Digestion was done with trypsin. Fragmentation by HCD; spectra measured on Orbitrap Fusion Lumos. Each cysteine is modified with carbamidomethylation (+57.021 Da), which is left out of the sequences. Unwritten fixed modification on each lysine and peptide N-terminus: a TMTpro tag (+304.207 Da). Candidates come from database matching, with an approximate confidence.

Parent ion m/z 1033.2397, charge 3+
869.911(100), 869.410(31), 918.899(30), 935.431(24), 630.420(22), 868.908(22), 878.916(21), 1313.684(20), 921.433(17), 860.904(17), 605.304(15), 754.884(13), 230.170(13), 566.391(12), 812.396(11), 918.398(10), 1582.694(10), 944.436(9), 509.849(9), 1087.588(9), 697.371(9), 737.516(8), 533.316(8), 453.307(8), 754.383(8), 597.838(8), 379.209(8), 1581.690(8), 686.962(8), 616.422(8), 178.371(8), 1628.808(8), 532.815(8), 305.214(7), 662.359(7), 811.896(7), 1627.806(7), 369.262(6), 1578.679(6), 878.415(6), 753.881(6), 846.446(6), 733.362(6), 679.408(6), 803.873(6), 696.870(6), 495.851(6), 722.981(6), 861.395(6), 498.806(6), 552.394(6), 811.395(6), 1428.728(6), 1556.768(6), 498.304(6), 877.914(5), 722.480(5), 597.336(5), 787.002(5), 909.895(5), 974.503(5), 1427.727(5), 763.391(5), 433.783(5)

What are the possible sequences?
{"KVS(+79.97)LLQIAENPELQLQPEGFR": "99%"}

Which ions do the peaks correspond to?
b(6)-H3PO4 2+ = 630.420, y(11) = 1313.684, y(5) = 605.304, b(5)-H3PO4 2+ = 566.391, b(4)-H3PO4 2+ = 509.849, y(9) = 1087.588, b(1) = 737.516, b(3)-H3PO4 2+ = 453.307, y(3) = 379.209, b(7)-H3PO4 2+ = 686.962, y(14) isotope = 1628.808, cleaved tag = 305.214, y(14) = 1627.806, b(1) 2+ = 369.262, y(7) = 846.446, y(6) = 733.362, b(6) 2+ = 679.408, b(8)-H3PO4 2+ isotope = 722.981, y(12) isotope = 1428.728, y(13) = 1556.768, b(8)-H3PO4 2+ = 722.480, b(9)-H3PO4 2+ = 787.002, y(8) = 974.503, y(12) = 1427.727